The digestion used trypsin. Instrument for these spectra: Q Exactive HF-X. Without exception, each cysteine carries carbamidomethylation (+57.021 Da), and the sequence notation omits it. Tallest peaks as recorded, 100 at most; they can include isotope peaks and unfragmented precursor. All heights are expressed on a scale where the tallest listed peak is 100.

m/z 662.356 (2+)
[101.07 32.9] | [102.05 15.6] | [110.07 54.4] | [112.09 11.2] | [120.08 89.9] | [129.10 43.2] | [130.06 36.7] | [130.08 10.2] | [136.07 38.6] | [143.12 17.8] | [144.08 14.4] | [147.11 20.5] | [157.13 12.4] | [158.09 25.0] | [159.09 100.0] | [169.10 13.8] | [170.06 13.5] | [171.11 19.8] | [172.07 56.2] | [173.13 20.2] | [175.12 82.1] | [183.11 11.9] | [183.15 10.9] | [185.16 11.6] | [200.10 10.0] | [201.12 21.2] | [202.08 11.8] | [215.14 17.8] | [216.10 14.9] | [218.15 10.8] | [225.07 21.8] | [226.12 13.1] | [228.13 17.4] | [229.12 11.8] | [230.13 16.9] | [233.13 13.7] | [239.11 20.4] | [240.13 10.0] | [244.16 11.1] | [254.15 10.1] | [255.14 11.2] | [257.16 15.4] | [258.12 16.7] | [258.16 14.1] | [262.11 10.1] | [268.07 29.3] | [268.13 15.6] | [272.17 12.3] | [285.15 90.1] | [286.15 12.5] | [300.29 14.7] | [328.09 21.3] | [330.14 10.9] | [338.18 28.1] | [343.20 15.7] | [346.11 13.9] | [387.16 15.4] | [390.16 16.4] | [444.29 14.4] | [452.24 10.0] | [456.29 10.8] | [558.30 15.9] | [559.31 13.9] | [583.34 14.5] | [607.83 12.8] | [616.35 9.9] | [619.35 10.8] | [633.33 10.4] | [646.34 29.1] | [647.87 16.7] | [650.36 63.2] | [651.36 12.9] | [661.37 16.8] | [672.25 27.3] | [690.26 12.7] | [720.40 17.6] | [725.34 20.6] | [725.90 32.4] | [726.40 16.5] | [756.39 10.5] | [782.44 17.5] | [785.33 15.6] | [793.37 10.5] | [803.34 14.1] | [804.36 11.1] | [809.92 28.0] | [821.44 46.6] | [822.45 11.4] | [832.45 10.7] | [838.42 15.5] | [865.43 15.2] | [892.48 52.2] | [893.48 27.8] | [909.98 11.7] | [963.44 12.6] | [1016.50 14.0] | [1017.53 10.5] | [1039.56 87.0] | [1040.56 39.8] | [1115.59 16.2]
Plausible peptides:
1) NGLFATTYLAPR (99%)
Bond coverage: 10 of 11
Neutral mass: 1322.697 Da
Order not fixed by the main ion series: N1-G2
Assigned peaks: 175.12: y1 | 272.17: y2 | 343.20: y3 | 456.29: y4 | 619.35: y5 | 720.40: y6 | 821.44: y7 | 892.48: y8 | 1039.56: y9 | 172.07: b2 | 285.15: b3 | 158.09: y1-NH3 | 255.14: y2-NH3 | 268.13: b3-NH3 | 144.08: a2 | 257.16: a3 | 112.09: imm. R-NH3 | 120.08: imm. F | 136.07: imm. Y | 822.45: y7 M+1 | 1040.56: y9 M+1